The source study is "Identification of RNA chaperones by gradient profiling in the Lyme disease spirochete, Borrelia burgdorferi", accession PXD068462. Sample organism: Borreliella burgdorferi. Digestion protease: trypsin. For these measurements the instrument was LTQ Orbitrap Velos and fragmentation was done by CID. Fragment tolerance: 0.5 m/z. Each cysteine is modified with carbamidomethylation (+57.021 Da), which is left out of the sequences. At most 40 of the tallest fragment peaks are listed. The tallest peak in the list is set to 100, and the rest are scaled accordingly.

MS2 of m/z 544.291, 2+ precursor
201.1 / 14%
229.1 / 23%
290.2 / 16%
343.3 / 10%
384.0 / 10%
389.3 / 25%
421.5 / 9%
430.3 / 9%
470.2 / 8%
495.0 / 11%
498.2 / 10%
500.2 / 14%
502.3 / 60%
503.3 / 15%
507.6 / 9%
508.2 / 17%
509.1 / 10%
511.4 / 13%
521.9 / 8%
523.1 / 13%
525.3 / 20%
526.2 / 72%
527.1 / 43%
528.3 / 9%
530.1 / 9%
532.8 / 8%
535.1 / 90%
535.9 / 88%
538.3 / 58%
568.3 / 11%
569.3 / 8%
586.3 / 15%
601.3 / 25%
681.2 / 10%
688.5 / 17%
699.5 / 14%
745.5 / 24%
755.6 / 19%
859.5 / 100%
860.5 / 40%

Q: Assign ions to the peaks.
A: y2+ 290.2 | y3+ 389.3 | y4+ 502.3 | y5+ 601.3 | y6+ 688.5 | y7+ 745.5 | y8+ 859.5 | y8++ 430.3 | y9++ 495.0 | b2+ 229.1 | b3+ 343.3 | b6+ 586.3 | b7+ 699.5 | b5-NH3+ 470.2 | b6-H2O+ 568.3 | a2+ 201.1 | p-H2O++ 535.1 | y4+ M+1 503.3 | y8+ M+1 860.5

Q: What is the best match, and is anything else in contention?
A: VENGSVIVDR - 99%

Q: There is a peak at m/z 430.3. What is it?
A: Identity of m/z 430.3: y8++ - the last 8 residues (NGSVIVDR), charge 2+.